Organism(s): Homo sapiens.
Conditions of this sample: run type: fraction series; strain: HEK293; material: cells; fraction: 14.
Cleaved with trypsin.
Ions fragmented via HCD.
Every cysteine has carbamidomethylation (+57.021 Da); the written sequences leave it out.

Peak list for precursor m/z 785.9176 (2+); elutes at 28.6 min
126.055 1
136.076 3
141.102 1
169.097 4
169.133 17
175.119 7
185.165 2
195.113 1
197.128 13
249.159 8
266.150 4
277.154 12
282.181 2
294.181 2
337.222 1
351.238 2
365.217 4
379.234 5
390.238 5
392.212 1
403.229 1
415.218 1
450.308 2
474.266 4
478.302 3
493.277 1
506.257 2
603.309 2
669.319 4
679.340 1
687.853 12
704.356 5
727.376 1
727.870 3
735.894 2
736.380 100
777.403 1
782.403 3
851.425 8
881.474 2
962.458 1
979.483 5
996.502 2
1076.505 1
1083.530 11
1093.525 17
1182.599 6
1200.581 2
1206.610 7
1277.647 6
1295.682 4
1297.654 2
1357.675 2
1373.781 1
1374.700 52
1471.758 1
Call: VPPAINQFTQ[+0.9840]ALDR (confidence 99%)
Modifications: deamidation on Q10
Elemental formula: C70H111N19O22
Precursor mass error: +3.5 ppm
Protein: Large ribosomal subunit protein eL8 (RPL7A, P62424)
Residues: 76-89
Species: Homo sapiens
Measured neutral mass: 1569.821 Da
Ions assigned:
  175.119 y1
  403.229 y3
  474.266 y4
  603.309 y5
  704.356 y6
  851.425 y7
  979.483 y8
  1093.525 y9
  1206.610 y10
  1277.647 y11
  1374.700 y12
  687.853 y12++
  1471.758 y13
  736.380 y13++
  197.128 b2
  294.181 b3
  365.217 b4
  478.302 b5
  962.458 y8-NH3
  1076.505 y9-NH3
  1357.675 y12-NH3
  679.340 y12-NH3++
  727.376 y13-H2O++
  727.870 y13-NH3++
  169.133 a2
  337.222 a4
  450.308 a5
  777.403 prec-NH3++
  141.102 internal PA-CO
  169.097 internal PA
  195.113 internal PP
  266.150 internal PPA
  282.181 internal PAI
  379.234 internal PPAI
  415.218 internal TQ[+0.9840]AL
  493.277 internal PPAIN